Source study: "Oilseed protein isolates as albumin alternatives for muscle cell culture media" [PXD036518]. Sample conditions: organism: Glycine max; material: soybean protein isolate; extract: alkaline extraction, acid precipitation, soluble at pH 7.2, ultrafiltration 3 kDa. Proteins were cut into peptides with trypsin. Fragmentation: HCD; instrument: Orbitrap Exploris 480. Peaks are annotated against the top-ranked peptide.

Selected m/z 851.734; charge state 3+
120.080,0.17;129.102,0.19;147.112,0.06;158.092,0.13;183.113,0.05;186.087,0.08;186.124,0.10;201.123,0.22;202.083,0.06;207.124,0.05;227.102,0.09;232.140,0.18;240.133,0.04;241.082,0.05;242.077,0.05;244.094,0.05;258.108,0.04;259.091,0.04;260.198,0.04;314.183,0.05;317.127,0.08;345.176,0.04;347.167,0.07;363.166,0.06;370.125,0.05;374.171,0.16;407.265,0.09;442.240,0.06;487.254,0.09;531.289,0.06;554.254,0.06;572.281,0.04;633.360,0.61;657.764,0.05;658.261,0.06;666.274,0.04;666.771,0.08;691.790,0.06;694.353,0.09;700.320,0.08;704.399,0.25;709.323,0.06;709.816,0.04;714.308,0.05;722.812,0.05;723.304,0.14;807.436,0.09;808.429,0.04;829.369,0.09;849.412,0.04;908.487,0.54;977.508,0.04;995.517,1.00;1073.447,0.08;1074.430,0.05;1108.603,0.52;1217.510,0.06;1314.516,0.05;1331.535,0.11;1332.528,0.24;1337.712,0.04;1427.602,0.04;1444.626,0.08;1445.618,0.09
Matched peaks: {"y9": 995.52, "y5": 633.36, "y8": 908.49, "y10": 1108.60, "y6": 704.40, "b12": 1332.53, "internal-LS": 201.12, "y1-H2O": 129.10, "imm. F": 120.08, "internal-PEF": 374.17, "b13++": 723.30, "b2": 186.12, "internal-PE": 227.10, "b7": 829.37, "internal-PEFL": 487.25, "b13": 1445.62, "y3": 407.27, "b6": 700.32, "b9": 1073.45, "b12++": 666.77, "internal-SGFA": 363.17, "b5-NH3": 554.25, "b11": 1217.51, "y1": 147.11, "b12-NH3++": 658.26, "b4": 442.24, "b3": 314.18, "internal-LS-H2O": 183.11, "internal-EE-H2O": 241.08, "b13-H2O++": 714.31, "b12-H2O++": 657.76, "b12-H2O": 1314.52, "y2": 260.20, "internal-EE": 259.09, "internal-QE": 258.11, "y9-H2O": 977.51, "b13-H2O": 1427.60}
ID: GKQQEEEN[+0.9840]EGSN[+0.9840]ILSGFAPEFLK
Reliability: fairly confident, 90%
Competing matches: GKQQEEEN[+0.9840]EGSNILSGFAPEFLK selected as M+1 [doubtful, 5%]
Deamidation and a 13C precursor both add about 1 Da.
Chemical formula: C111H169N27O42; Matched intensity: 77%; Cleavages seen: 16 of 22; Protein: Glycinin G2 (GY2, P04405); Protein positions: 205-227; Organism: Glycine max; Observed mass: 2552.180 Da; Stretches of unproven order: G1-K2, N8-E9, G10-S11, G16-F17, P19-E20